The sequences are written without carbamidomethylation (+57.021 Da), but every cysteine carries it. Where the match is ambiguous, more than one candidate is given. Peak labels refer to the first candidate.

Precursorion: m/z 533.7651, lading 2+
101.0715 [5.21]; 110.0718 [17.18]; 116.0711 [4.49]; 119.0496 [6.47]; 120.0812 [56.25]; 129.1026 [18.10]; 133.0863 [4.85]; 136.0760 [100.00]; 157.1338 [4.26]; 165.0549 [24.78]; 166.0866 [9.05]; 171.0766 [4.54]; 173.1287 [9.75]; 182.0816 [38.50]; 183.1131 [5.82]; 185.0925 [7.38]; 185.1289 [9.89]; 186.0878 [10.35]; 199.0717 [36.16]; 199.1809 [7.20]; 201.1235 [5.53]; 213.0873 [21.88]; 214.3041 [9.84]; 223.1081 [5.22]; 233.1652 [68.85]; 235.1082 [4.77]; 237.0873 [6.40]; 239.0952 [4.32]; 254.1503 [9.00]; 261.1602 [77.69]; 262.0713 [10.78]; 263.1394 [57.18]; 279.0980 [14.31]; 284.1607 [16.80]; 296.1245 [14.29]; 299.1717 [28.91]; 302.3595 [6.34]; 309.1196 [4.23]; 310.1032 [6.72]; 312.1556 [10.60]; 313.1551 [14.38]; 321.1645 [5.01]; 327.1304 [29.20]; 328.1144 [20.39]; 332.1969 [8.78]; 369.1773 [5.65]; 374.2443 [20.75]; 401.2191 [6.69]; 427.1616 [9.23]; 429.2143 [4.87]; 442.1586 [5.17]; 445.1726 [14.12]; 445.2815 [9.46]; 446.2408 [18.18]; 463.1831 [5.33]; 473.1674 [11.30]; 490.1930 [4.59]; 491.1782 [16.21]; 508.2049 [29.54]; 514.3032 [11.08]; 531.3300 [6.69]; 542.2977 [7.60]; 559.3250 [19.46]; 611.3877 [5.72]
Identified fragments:
182.0816 → y1 +Y
296.1245 → y2 +N
508.2049 → y4 +PD
261.1602 → b2 +IF
374.2443 → b3 +I
445.2815 → b4 +A
559.3250 → b5 +N
279.0980 → y2-NH3
490.1930 → y4-H2O
491.1782 → y4-NH3
542.2977 → b5-NH3
233.1652 → a2
531.3300 → a5
157.1338 → int(IA-CO)
185.0925 → int(PD-CO)
185.1289 → int(IA)
186.0878 → int(AN)
213.0873 → int(PD)
299.1717 → int(IAN)
327.1304 → int(NPD)
332.1969 → int(FIA)
446.2408 → int(FIAN)
120.0812 → F immonium
136.0760 → Y immonium
Shortlist:
* IFIANPDNY (firm)
Mods: none; Formula: C50H71N11O15; Precursor mass error: +2.4 ppm; Cleavages seen: 6 of 8; Observed mass: 1065.516 Da

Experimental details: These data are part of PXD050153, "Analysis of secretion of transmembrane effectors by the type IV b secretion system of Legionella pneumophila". The sample comes from Legionella pneumophila. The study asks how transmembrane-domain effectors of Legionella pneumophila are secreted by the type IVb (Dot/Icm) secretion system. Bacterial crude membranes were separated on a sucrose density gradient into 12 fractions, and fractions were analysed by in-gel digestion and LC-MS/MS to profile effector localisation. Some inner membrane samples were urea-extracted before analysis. The proteins were cleaved with trypsin. The instrument in this experiment was Q Exactive; ions were fragmented by HCD.